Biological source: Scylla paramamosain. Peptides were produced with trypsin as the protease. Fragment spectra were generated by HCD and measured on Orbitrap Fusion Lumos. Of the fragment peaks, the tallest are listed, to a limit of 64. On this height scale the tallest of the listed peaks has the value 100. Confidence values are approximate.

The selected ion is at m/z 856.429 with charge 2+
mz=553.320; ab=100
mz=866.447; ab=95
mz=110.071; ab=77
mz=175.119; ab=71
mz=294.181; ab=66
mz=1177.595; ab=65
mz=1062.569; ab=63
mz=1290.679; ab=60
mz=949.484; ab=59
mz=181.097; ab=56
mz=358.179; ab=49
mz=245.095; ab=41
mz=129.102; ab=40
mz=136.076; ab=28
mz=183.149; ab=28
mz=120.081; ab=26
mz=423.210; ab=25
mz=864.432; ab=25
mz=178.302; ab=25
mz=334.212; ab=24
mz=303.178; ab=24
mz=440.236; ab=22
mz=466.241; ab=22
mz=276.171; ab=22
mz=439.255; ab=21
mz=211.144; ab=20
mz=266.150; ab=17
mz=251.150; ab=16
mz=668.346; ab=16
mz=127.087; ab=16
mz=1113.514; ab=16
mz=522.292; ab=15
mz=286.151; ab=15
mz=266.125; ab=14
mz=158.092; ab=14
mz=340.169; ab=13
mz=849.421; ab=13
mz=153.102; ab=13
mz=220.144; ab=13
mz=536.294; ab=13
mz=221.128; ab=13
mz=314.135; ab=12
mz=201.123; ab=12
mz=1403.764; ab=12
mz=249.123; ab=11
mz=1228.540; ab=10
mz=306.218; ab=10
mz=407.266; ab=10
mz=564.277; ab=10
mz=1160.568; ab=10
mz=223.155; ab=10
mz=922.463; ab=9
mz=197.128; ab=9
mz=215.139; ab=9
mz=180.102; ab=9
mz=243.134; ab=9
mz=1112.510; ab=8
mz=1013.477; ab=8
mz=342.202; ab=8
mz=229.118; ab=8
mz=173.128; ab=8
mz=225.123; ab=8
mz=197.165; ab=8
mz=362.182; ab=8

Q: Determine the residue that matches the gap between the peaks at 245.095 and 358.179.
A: The gap is 113.084, which matches leucine or isoleucine (L/I), residue mass 113.084.

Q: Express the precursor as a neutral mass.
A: The expression (m/z − 1.00728) × 2 evaluates to 1710.843 Da.

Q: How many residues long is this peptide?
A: The peptide has 14 residues.

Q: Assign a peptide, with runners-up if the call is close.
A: M(+15.99)PILDIM(+15.99)PTDIHQR
Reliability: 0.99
Other candidates: none

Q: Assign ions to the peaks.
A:
| m/z | ion |
|---|---|
| 553.32 | y4 |
| 866.45 | y7 |
| 110.07 | immonium H |
| 175.12 | y1 |
| 294.18 | b3-64 |
| 1177.60 | y10-64 |
| 1062.57 | y9-64 |
| 1290.68 | y11-64 |
| 949.48 | y8-64 |
| 181.10 | b2-64 |
| 358.18 | b3 |
| 245.10 | b2 |
| 423.21 | y3-17 |
| 303.18 | y2 |
| 440.24 | y3 |
| 439.26 | internal PILD |
| 668.35 | y5 |
| 522.29 | b5-64 |
| 286.15 | y2-17 |
| 158.09 | y1-17 |
| 340.17 | b3-18 |
| 849.42 | y7-17 |
| 536.29 | y4-17 |
| 314.14 | internal PTD |
| 1403.76 | y12-64 |
| 407.27 | b4-64 |
| 564.28 | internal PTDIH |
| 1013.48 | y8 |
| 342.20 | internal ILD |

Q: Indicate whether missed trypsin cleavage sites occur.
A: No, none.

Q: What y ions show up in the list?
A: y1, y2, y3, y4, y5, y7 and y8.